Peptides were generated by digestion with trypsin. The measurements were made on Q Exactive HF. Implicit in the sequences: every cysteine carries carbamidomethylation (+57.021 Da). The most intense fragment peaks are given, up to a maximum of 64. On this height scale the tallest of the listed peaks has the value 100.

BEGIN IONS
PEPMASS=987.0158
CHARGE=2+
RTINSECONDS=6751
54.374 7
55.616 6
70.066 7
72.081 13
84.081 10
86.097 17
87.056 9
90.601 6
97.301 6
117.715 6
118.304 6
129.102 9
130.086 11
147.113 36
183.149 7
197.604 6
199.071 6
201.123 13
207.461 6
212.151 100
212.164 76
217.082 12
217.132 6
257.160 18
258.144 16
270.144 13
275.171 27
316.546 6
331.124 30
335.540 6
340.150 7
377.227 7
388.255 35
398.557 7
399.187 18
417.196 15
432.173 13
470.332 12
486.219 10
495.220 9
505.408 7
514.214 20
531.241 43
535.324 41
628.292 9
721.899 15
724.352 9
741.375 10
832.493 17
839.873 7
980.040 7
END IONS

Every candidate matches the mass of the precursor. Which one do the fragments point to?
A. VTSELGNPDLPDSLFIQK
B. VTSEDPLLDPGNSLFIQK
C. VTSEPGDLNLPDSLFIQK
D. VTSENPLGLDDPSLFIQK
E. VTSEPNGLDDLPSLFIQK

Chosen: D (VTSENPLGLDDPSLFIQK). Matched fragment ions of the b and y series: 6 for A, 6 for B, 6 for C, 11 for D and 8 for E.

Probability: 99%
What each peak is: 147.113 is y1, 275.171 is y2, 388.255 is y3, 535.324 is y4, 832.493 is y7, 721.899 is y13 2+, 201.123 is b2, 417.196 is b4, 531.241 is b5, 628.292 is b6, 741.375 is b7, 129.102 is y1-H2O, 130.086 is y1-NH3, 257.160 is y2-H2O, 258.144 is y2-NH3, 270.144 is b3-H2O, 399.187 is b4-H2O, 514.214 is b5-NH3, 724.352 is b7-NH3, 199.071 is internal SE-H2O, 217.082 is internal SE, 331.124 is internal SEN, 432.173 is internal TSEN, 70.066 is imm. P, 72.081 is imm. V, 84.081 is imm. K-NH3, 86.097 is imm. L/I, 87.056 is imm. N